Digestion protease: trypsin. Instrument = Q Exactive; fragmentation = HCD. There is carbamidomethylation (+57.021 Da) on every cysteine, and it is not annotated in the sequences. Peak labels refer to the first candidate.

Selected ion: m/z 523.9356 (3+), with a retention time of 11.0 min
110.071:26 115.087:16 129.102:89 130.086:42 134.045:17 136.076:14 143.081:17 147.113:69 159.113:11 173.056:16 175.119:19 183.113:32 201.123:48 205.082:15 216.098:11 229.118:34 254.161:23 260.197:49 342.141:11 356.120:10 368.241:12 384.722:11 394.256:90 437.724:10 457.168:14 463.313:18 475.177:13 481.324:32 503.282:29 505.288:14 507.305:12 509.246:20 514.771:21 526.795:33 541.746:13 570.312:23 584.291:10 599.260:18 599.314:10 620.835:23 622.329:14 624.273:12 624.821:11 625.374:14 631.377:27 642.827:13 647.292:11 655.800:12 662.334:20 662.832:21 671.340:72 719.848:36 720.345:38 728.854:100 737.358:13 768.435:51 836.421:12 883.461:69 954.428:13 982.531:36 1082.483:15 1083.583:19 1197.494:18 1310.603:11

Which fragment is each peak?
Imm-H = 110.071, y1-H2O = 129.102, y1-NH3 = 130.086, y1 = 147.113, int(DG) = 173.056, a2 = 201.123, int(NT) = 216.098, b2 = 229.118, y2 = 260.197, y6²⁺ = 384.722, y4 = 503.282, int(HKNE) = 509.246, y10²⁺ = 599.314, y5 = 631.377, y11²⁺ = 642.827, b12-NH3²⁺ = 647.292, b12²⁺ = 655.800, y12-H2O²⁺ = 662.334, y12-NH3²⁺ = 662.832, y12²⁺ = 671.340, y13-H2O²⁺ = 719.848, y13-NH3²⁺ = 720.345, y13²⁺ = 728.854, y6 = 768.435, y7 = 883.461, y8 = 982.531, y9 = 1083.583, b12 = 1310.603

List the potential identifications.
* IDGSNTVDHKNEIK | 0.99

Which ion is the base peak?
m/z 728.854 is y13²⁺: the last 13 residues (DGSNTVDHKNEIK), charge 2+.

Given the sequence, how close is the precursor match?
The m/z calculates to 523.9338, so the error is +3.5 ppm.